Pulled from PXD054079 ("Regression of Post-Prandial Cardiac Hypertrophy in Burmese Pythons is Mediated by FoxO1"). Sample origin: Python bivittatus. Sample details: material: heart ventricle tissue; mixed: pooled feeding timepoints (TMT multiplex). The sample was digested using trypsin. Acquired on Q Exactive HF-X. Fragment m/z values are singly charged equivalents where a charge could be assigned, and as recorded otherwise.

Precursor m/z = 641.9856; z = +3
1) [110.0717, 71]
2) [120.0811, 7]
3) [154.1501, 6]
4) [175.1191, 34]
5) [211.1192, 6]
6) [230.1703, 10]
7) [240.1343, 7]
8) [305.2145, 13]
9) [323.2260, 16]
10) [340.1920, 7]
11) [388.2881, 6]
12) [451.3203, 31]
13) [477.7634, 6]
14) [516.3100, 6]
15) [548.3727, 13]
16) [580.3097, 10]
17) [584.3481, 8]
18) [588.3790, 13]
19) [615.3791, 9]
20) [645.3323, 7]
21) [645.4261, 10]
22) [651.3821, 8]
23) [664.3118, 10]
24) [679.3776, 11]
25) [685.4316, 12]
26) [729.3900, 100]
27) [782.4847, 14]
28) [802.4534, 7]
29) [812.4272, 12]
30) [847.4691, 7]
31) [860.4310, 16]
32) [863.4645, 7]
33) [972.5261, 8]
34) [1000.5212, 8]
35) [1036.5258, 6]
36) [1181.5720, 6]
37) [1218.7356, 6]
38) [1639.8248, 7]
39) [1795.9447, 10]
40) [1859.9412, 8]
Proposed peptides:
1. (tmtpro)-M(ox)QVM(ox)THMPAAISDR (prob. 90%)
Elemental formula: C73[13C]7H135N21[15N]2O25S3 | Mass error: +0.7 ppm | Protein match: D-beta-hydroxybutyrate dehydrogenase, mitochondrial (BDH1, A0A9F5JFF0) | Position in protein: 331-344 | Protein's organism: Python bivittatus
Ion assignments: H immonium (110.0717), y1 (175.1191), int. PAA (240.1343), intact tag (305.2145), b2-CH4SO (516.3100), b2 (580.3097), b3-CH4SO (615.3791), a3 (651.3821), y12-NH3(2+) (664.3118), b3 (679.3776), y7 (729.3900), y8 (860.4310), b5-CH4SO (863.4645), b6-CH4SO (1000.5212), y11-CH4SO (1181.5720)